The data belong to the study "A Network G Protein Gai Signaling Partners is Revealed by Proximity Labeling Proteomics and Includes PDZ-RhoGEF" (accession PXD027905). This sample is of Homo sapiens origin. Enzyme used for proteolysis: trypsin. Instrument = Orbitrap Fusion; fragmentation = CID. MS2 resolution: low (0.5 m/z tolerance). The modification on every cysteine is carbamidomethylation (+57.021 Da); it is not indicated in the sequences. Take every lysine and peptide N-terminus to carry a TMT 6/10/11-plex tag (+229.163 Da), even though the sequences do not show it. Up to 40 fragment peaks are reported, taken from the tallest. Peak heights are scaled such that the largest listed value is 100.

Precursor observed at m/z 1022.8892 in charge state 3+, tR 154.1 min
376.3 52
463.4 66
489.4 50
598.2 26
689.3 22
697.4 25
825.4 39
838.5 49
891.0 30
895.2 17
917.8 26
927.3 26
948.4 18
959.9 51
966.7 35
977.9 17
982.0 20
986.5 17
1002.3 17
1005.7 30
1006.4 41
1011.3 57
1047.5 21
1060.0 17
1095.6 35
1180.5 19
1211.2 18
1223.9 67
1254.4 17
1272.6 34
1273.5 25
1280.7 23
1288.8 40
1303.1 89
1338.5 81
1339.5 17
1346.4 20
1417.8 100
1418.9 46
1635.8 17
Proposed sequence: IFEQVLSELEPLCLAEQDFISK
Estimated probability: 0.90
Mods: only the fixed ones
Share of listed intensity explained: 47%
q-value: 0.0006
Organism: Homo sapiens
Measured neutral mass: 3065.646 Da
Order not fixed by the main ion series: I1-S7, E8-L9, P11-A15, D18-I20
Assigned peaks:
ion	m/z
y1	376.3
y2	463.4
y12++	825.4
y5	838.5
y6	966.7
b15++	986.5
y15-H2O++	1002.3
y15++	1011.3
y7	1095.6
b9	1288.8
b20++	1303.1
b21++	1346.4
b10	1417.8
b10 13C	1418.9